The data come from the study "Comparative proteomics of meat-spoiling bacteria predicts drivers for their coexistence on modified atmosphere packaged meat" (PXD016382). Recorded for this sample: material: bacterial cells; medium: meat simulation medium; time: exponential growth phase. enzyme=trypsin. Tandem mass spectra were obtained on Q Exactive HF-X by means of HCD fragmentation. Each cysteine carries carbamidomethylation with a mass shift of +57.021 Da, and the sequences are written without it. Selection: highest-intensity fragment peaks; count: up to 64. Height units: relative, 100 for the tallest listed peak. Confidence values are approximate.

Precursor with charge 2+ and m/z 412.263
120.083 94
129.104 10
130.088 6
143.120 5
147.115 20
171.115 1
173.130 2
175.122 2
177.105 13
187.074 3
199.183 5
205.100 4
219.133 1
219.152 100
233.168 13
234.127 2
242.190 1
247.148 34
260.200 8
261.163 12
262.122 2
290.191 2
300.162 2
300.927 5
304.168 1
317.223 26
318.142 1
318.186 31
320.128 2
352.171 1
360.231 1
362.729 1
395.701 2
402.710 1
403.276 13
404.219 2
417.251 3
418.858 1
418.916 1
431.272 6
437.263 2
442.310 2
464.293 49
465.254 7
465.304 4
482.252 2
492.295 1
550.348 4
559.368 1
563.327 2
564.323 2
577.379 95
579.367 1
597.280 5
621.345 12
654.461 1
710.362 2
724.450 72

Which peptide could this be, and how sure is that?
  VFIFGIK	99%

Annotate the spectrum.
[(120.083, "imm F"), (129.104, "y1-H2O"), (130.088, "y1-NH3"), (143.120, "internal GI-CO"), (147.115, "y1"), (171.115, "internal GI"), (177.105, "internal FG-CO"), (205.100, "internal FG"), (219.152, "a2"), (233.168, "internal FI-CO"), (242.190, "y2-H2O"), (247.148, "b2"), (260.200, "y2"), (261.163, "internal FI"), (317.223, "y3"), (318.186, "internal IFG"), (360.231, "b3"), (362.729, "y6(2+)"), (431.272, "internal IFGI"), (464.293, "y4"), (465.254, "internal FIFG"), (564.323, "b5"), (577.379, "y5"), (724.450, "y6")]

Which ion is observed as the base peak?
The m/z 219.152 peak is a2, meaning the first 2 residues (VF), charge 1+, minus CO.

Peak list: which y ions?
y1, y2, y3, y4, y5 and y6.

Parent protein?
Phage protein (CNY62_01480, A0A1D2LQH7, Brochothrix thermosphacta), residues 11 to 17 (other genes whose proteins hold it: 1).